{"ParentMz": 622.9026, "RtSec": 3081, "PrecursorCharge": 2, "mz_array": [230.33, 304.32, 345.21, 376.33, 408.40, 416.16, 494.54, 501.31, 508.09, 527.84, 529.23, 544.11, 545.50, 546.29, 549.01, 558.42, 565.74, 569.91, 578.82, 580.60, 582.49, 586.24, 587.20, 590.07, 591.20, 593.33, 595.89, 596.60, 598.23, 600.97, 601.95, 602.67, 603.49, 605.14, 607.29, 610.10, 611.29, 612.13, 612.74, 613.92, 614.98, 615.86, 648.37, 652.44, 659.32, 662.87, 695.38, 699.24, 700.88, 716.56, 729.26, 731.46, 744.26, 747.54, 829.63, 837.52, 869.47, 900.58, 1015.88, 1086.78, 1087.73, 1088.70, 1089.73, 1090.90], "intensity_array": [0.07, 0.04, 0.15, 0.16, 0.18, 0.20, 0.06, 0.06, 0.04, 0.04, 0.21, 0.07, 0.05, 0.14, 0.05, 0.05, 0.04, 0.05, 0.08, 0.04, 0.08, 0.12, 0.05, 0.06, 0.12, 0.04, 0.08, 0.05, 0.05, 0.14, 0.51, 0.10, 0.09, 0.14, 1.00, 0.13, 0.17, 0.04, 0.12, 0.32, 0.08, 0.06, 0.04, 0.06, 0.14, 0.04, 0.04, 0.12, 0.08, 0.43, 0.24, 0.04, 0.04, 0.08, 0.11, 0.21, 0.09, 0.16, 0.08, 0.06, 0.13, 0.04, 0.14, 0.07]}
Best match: (+229.16)-DAIGIK(+42.01)K(+229.16) 0.99
PTMs: a TMT 6/10/11-plex tag on the N-terminus, acetylation on K6 and a TMT 6/10/11-plex tag on K7 | Molecular formula: C51[13C]8H103N11[15N]2O15 | Calculated monoisotopic mass: 1243.7906 Da | Error: +0.1 ppm | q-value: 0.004 | Protein match: Vascular endothelial zinc finger 1 (VEZF1, Q14119) | Protein's organism: Homo sapiens | Measured neutral mass: 1243.791 Da | Stretches of unproven order: none
Fragment annotation: y1 at 376.33, y2 at 546.29, y3 at 659.32, y4 at 716.56, y5 at 829.63, y6 at 900.58, b1 at 345.21, b2 at 416.16, b3 at 529.23, b4 at 586.24, b5 at 699.24, b6 at 869.47, a3 at 501.31, p-18(2+) at 613.92, b4 13C at 587.20

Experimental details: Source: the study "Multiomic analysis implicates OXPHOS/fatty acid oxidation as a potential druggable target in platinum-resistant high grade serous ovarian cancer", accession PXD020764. Sampled organism(s): Homo sapiens. Sample conditions: material: cells; health: high grade serous ovarian cancer; extract: acetyl-lysine peptide enrichment (acetylome); multiplexed conditions: cell line pairs (platinum-sensitive and resistant), carboplatin 8 h, 24 h or vehicle, plus bridge channel. Proteolytic enzyme: trypsin. Tandem mass spectra were obtained on Orbitrap Fusion by means of CID fragmentation. The fragment scans are low resolution (about ±0.5 m/z).